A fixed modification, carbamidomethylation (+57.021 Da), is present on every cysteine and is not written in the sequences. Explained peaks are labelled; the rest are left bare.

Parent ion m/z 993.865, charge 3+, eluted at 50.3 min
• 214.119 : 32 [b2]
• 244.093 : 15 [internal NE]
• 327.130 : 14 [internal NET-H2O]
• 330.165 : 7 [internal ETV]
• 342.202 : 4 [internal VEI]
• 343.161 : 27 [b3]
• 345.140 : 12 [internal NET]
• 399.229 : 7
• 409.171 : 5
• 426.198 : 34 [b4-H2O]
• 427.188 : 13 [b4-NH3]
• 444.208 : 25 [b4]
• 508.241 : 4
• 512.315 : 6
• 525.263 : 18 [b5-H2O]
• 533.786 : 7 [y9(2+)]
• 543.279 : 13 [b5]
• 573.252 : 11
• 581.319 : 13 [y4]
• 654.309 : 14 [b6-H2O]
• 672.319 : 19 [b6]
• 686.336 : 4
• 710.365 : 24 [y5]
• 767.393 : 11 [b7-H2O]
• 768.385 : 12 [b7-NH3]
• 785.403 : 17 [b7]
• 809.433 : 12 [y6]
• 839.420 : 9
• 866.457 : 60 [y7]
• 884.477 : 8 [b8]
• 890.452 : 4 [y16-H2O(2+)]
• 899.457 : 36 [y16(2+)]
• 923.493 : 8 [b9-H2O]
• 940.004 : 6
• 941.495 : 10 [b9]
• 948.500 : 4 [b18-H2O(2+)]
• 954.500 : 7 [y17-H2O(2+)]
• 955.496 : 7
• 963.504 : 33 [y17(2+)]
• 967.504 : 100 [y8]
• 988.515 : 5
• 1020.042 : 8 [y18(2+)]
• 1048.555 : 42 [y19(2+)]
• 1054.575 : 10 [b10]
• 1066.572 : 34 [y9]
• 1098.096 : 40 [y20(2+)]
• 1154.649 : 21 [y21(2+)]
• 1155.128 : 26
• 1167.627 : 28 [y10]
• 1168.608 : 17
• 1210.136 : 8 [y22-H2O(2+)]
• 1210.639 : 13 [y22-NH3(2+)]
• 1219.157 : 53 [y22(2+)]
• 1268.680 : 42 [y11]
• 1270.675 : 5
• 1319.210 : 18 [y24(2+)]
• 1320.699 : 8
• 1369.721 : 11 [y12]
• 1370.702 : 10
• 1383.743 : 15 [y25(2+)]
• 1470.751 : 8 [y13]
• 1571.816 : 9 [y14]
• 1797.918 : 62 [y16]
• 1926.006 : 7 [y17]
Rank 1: VNETVEIVGIKPETTTTTVTGVEMFRK - 0.99
Elemental formula: C130H219N33O44S
Share of listed intensity explained: 89%
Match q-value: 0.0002
Protein: Elongation factor Tu (tuf, Q0RRS3)
Protein positions: 241-267
Observed mass: 2978.573 Da

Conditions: The sample material stems from Frankia alni. Sample details: strain: ACN14a. Protein cleavage by trypsin. Mass spectrometer used: Q Exactive HF.